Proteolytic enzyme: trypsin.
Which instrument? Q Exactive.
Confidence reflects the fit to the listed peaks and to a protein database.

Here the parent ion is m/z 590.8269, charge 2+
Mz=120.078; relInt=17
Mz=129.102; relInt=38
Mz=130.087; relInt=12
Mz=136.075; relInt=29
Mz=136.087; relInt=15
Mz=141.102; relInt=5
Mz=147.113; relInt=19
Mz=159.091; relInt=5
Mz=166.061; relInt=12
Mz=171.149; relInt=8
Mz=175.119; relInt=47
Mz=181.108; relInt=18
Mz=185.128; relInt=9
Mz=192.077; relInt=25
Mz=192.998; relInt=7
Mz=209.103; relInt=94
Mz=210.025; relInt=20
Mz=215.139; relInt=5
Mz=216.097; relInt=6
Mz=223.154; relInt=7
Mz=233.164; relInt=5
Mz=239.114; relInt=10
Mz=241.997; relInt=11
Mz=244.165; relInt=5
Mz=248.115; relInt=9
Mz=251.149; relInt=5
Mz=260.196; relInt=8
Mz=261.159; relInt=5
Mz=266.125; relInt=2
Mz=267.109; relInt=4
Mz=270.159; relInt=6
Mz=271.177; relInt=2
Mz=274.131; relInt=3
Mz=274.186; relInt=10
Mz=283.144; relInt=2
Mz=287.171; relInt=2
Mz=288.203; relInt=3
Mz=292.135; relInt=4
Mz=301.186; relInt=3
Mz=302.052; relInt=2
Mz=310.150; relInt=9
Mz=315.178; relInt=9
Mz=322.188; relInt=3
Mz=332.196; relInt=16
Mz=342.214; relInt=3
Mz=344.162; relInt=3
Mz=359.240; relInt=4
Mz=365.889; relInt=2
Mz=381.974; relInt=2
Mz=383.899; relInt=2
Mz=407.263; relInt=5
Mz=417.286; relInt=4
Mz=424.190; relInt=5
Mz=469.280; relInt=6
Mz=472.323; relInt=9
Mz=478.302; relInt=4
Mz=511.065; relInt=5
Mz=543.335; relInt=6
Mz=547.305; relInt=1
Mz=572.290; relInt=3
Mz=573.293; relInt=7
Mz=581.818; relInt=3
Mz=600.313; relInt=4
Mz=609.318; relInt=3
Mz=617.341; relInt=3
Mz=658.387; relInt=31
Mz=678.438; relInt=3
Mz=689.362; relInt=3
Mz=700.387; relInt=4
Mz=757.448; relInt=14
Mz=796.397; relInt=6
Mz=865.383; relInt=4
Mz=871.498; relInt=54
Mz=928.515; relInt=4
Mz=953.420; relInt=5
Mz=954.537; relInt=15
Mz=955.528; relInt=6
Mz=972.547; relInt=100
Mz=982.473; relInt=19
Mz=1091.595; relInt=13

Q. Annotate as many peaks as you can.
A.
175.12	y1
181.11	a2
185.13	internal IA
209.10	b2
216.10	internal TN
239.11	internal HT
271.18	y2-NH3
288.20	y2
301.19	y5^2
310.15	b3
342.21	y3-NH3
359.24	y3
424.19	b4
472.32	y4
581.82	p-H2O^2
658.39	y6
757.45	y7
871.50	y8
954.54	y9-H2O
955.53	y9-NH3
972.55	y9
1091.60	y10-H2O

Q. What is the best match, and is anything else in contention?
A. AHTNVGEIALR
How sure: 99%